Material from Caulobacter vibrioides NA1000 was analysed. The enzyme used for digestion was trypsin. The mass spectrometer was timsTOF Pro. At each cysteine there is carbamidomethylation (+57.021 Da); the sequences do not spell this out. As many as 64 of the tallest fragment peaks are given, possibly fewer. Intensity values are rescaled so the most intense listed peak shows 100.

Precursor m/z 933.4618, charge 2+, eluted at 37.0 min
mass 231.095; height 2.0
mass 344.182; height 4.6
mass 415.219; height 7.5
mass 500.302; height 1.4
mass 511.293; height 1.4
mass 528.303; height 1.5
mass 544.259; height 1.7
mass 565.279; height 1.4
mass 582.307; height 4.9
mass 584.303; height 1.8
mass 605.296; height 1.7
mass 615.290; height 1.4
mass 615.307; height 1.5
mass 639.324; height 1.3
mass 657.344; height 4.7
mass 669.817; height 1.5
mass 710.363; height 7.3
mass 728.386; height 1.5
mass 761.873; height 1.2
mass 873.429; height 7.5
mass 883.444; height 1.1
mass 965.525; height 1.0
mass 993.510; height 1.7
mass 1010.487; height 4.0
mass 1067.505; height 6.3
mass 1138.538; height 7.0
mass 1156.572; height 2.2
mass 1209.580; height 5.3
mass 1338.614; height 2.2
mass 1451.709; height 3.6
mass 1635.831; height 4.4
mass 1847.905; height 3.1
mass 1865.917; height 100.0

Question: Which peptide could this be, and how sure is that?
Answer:
1) TELALEAAGHYGAPYFR: 0.99

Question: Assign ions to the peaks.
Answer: 231.095 = b2, 344.182 = b3, 415.219 = b4, 528.303 = b5, 565.279 = y4-NH3, 582.307 = y4, 605.296 = y11(2+), 657.344 = b6, 669.817 = y12(2+), 710.363 = y6, 728.386 = b7, 761.873 = y14(2+), 873.429 = y7, 993.510 = b10, 1010.487 = y8, 1067.505 = y9, 1138.538 = y10, 1156.572 = b11, 1209.580 = y11, 1338.614 = y12, 1451.709 = y13, 1635.831 = y15, 1865.917 = p

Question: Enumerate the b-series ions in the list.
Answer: b2, b3, b4, b5, b6, b7, b10 and b11.

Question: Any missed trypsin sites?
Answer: No site was missed.

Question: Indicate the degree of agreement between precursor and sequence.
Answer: The mass error is -0.9 ppm, as the calculated m/z is 933.4627.